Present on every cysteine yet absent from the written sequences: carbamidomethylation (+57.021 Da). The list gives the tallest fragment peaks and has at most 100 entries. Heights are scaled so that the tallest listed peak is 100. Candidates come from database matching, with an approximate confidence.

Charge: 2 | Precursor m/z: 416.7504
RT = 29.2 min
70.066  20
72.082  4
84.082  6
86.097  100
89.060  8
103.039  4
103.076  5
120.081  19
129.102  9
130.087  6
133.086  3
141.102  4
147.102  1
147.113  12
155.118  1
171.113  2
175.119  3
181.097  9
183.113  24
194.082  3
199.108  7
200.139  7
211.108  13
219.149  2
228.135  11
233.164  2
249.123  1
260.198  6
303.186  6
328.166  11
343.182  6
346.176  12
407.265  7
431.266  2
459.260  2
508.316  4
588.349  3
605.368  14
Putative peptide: LNPTFLK
ID confidence: high, 99%
PTMs: none; Formula: C40H65N9O10; Calculated monoisotopic mass: 831.4854 Da; Bond coverage: 5 of 6; Neutral mass: 831.486 Da
Ion assignments: 86.097 imm(L/I), 70.066 imm(P), 120.081 imm(F), 605.368 y5+, 211.108 b2-NH3+, 147.113 y1+, 346.176 internal PTF, 328.166 internal PTF-H2O, 228.135 b2+, 129.102 y1-H2O+, 181.097 internal PT-H2O, 200.139 a2+, 407.265 y3+, 199.108 internal PT, 303.186 y5++, 130.087 y1-NH3+, 260.198 y2+, 84.082 imm(K-NH3), 508.316 y4+, 171.113 internal PT-CO, 459.260 internal PTFL, 249.123 internal TF

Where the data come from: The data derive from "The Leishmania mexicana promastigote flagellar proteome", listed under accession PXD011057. Sample: Leishmania mexicana MHOM/GT/2001/U1103. Conditions of this sample: run type: fraction series; time: promastigote stage; material: deflagellated cell bodies; extract: detergent-soluble (1% octylglucoside supernatant); fraction: gel slice 3. Proteins were digested with trypsin. The measurements were made on Q Exactive.